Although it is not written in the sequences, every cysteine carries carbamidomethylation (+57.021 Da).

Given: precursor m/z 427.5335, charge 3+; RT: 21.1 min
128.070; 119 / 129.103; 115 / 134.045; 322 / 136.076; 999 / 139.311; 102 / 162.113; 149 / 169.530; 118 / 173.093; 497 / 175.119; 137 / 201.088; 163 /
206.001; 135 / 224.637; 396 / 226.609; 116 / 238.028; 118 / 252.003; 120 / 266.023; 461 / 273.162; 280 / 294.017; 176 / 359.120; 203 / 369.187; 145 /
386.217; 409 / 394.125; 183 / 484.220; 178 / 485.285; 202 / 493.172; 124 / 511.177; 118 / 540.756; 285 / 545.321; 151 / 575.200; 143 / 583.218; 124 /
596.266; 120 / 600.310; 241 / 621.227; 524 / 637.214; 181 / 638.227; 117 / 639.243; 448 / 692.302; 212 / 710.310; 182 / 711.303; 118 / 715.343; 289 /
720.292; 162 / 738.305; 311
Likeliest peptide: AELDHDDVPNR, 0.99
Modified residues: none | Formula: C52H81N17O21 | Theoretical neutral mass: 1279.5793 Da | Precursor error: -0.5 ppm | Intensity explained: 27% | Backbone bonds with an ion: 7 of 10 | From protein: DNA, SC003 (AO090003001326, Q2UJ78) | Residues: 22-32 | Measured neutral mass: 1279.579 Da | Termini: one end was not made by the enzyme | Order taken from the database: A1-E2, D4-H5, P9-N10
Marked peaks:
128.070; 119 = unknown / 129.103; 115 = unknown / 134.045; 322 = unknown / 136.076; 999 = unknown / 139.311; 102 = unknown / 162.113; 149 = unknown / 169.530; 118 = unknown / 173.093; 497 = a2 / 175.119; 137 = y1 / 201.088; 163 = b2 /
206.001; 135 = unknown / 224.637; 396 = unknown / 226.609; 116 = unknown / 238.028; 118 = unknown / 252.003; 120 = unknown / 266.023; 461 = unknown / 273.162; 280 = unknown / 294.017; 176 = unknown / 359.120; 203 = unknown / 369.187; 145 = y3-NH3 /
386.217; 409 = y3 / 394.125; 183 = unknown / 484.220; 178 = y8^2 / 485.285; 202 = y4 / 493.172; 124 = unknown / 511.177; 118 = unknown / 540.756; 285 = y9^2 / 545.321; 151 = unknown / 575.200; 143 = unknown / 583.218; 124 = unknown /
596.266; 120 = y10-H2O^2 / 600.310; 241 = y5 / 621.227; 524 = unknown / 637.214; 181 = unknown / 638.227; 117 = unknown / 639.243; 448 = unknown / 692.302; 212 = unknown / 710.310; 182 = unknown / 711.303; 118 = unknown / 715.343; 289 = y6 /
720.292; 162 = unknown / 738.305; 311 = unknown

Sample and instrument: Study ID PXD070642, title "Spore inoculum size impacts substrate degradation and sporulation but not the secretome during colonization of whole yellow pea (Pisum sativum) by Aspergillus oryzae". Organisms in this study: Lathyrus oleraceus and Aspergillus oryzae RIB40. Recorded for this sample: material: aqueous extract of colonized pea; time: 7 days; medium: whole yellow pea (solid-state fermentation). Protease for the digest: trypsin. The instrument was Orbitrap Exploris 480.